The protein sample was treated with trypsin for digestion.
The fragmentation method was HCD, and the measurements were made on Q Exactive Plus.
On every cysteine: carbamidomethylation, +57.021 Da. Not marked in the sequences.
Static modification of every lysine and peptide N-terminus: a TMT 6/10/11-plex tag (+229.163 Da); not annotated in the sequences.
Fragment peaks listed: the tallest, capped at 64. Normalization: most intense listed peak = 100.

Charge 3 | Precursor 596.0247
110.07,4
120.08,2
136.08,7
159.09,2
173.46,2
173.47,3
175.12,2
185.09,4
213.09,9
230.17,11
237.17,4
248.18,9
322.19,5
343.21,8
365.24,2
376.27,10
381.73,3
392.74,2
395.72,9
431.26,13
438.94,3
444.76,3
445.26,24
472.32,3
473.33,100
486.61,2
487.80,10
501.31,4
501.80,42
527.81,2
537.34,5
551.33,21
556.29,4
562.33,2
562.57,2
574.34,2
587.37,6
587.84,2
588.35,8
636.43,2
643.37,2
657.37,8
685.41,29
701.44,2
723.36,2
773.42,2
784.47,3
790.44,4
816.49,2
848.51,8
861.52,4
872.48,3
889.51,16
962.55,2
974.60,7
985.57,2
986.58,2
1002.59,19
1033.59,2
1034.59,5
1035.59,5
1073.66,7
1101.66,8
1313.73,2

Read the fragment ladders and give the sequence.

Precursor m/z 596.0247 at 3+ works out to 1785.052 Da neutral mass.

y-ion series, C-terminus onward, starting at 19.018 (water plus a proton):
y1 376.27: +357.25 = K(+229.16)
y2 473.33: +97.06 = P
y3 588.35: +115.02 = D
y4 685.41: +97.06 = P
y5 784.47: +99.06 = V
Difference between MH+ and the last y ion: 1001.59 = unidentified residues

b series, read from the N-terminus, beginning at a proton (1.007):
b? 643.37: +642.36 = unidentified residues
b? 790.44: +147.07 = F
b? 889.51: +99.07 = V
b? 1002.59: +113.08 = L/I
b? 1101.66: +99.07 = V
b? 1313.73: +212.07 = a mass that would fit D + P
Between the last b ion and the whole peptide (MH+ - H2O): 454.32 = a mass that would fit K(+229.16) + P

Reading, N- to C-terminus: [gap 642.36]FVLVPDPK (unresolved stretches are given as masses). L = Leu or Ile.

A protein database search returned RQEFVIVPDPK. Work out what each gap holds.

- [+229.1629]-RQE: calculated 642.365, observed 642.36
Its calculated mass is 1785.055 Da, and the precursor gives 1785.052.

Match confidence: 0.99
Peak identities: 120.08 -> F immonium; 185.09 -> int(PD-CO); 213.09 -> int(PD); 230.17 -> whole tag; 237.17 -> y2++; 322.19 -> b3++; 343.21 -> y4++; 376.27 -> y1+; 392.74 -> y5++; 395.72 -> b4++; 445.26 -> b5++; 473.33 -> y2+; 501.80 -> b6++; 551.33 -> b7++; 588.35 -> y3+; 643.37 -> b3+; 657.37 -> b9++; 685.41 -> y4+; 773.42 -> b4-NH3+; 784.47 -> y5+; 790.44 -> b4+; 861.52 -> a5+; 872.48 -> b5-NH3+; 889.51 -> b5+; 974.60 -> a6+; 985.57 -> b6-NH3+; 986.58 -> b6-NH3+ isotope; 1002.59 -> b6+; 1073.66 -> a7+; 1101.66 -> b7+; 1313.73 -> b9+